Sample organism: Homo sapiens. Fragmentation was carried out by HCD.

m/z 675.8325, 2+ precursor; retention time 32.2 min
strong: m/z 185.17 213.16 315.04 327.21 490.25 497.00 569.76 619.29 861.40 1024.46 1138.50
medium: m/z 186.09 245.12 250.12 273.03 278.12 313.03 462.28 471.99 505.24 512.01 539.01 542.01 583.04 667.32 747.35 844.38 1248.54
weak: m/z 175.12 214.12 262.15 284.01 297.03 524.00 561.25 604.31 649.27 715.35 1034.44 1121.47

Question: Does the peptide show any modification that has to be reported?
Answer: The answer is no.

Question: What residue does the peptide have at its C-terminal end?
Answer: Arginine, R.

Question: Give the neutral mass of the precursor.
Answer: 1349.650 Da = 2 × (m/z − 1.00728).

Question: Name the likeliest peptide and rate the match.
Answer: IVNYNQEPMSR (confidence 0.99)

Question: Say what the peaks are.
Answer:
y1 175.12
a2 185.17
b2 213.16
int. VN 214.12
int. NY-CO 250.12
y2 262.15
int. NY 278.12
b3 327.21
y4 490.25
y9-NH3²⁺ 561.25
y9²⁺ 569.76
b5 604.31
y5 619.29
prec-NH3²⁺ 667.32
b6-NH3 715.35
y6 747.35
y7 861.40
y8 1024.46
y9-NH3 1121.47
y9 1138.50